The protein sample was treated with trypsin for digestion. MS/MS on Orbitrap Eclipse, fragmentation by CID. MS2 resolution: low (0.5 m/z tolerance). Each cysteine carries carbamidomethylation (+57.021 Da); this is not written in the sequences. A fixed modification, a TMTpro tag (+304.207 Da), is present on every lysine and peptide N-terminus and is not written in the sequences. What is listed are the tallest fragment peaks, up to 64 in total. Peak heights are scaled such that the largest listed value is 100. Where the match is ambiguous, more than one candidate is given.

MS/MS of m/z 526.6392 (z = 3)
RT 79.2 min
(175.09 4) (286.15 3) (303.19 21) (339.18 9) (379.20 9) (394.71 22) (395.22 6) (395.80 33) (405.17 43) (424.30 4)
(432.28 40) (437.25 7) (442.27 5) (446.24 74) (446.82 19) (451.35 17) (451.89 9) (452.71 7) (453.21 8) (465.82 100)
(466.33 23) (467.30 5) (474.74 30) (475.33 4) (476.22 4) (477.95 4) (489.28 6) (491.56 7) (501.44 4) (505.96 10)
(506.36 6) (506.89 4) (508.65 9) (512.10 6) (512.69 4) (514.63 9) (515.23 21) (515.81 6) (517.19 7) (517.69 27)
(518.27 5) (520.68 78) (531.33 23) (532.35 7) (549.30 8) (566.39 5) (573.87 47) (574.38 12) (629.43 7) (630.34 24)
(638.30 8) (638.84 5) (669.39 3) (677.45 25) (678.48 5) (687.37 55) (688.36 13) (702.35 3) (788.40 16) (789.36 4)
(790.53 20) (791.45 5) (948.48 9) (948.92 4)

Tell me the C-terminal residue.
Arginine, symbol R.

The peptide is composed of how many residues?
Peptide length = 11 residues.

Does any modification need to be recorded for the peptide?
No modifications to list.

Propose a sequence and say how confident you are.
MLQLTGVVEQR, secure, 99%

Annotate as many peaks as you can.
m/z 175.09: y1 +R
m/z 303.19: y2 +Q
m/z 432.28: y3 +E
m/z 531.33: y4 +V
m/z 630.34: y5 +V
m/z 687.37: y6 +G
m/z 788.40: y7 +T
m/z 394.71: y7²⁺
m/z 451.35: y8²⁺ +L
m/z 549.30: b2 +ML
m/z 677.45: b3 +Q
m/z 339.18: b3²⁺
m/z 790.53: b4 +L
m/z 395.80: b4²⁺
m/z 446.24: b5²⁺ +T
m/z 948.48: b6 +G
m/z 474.74: b6²⁺
m/z 573.87: b8²⁺ +VV
m/z 638.30: b9²⁺ +E
m/z 286.15: y2-NH3
m/z 669.39: y6-H2O
m/z 437.25: b5-H2O²⁺
m/z 465.82: b6-H2O²⁺
m/z 629.43: b9-H2O²⁺
m/z 520.68: prec-H2O³⁺
m/z 532.35: y4 M+1
m/z 678.48: b3 M+1
m/z 688.36: y6 M+1
m/z 789.36: y7 M+1
m/z 791.45: b4 M+1

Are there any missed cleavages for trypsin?
Missed sites: 0.

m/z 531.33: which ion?
The peak at m/z 531.33 belongs to y4, i.e. the last 4 residues (VEQR), charge 1+.

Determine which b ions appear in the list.
b2, b3, b4, b5, b6, b8 and b9.